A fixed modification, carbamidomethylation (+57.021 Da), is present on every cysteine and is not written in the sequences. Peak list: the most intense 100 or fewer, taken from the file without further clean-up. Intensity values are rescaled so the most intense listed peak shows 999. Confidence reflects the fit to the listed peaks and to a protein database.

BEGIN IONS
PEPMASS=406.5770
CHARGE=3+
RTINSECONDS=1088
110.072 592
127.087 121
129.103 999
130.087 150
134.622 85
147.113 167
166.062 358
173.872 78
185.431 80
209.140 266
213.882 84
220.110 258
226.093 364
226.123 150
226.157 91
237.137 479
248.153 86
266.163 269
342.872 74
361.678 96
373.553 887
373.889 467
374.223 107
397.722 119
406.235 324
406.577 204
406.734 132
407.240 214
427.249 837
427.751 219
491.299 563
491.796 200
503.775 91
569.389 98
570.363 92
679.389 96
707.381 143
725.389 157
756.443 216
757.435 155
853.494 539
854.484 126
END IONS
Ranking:
  VHKPPRVQEK [0.90]
Modifications: none
Theoretical neutral mass: 1216.7040 Da
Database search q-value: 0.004
Neutral mass: 1216.709 Da
What each peak is: y1-H2O (129.103), y9+++ (373.553), y7++ (427.249), immonium H (110.072), y8++ (491.299), y7 (853.494), b2 (237.137), y9+++ isotope (373.889), int. HK (266.163), a2 (209.140), y7++ isotope (427.751), y6 (756.443), precursor+++ (406.577), y1 (147.113), y1-NH3 (130.087), y9+++ 2nd isotope (374.223), int. KP (226.157)

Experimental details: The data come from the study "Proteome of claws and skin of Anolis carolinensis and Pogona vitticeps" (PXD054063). Organisms in this study: Anolis carolinensis and Pogona vitticeps. Sample conditions: material: back skin. Peptides were produced with trypsin as the protease. Instrument: Orbitrap Exploris 480, HCD.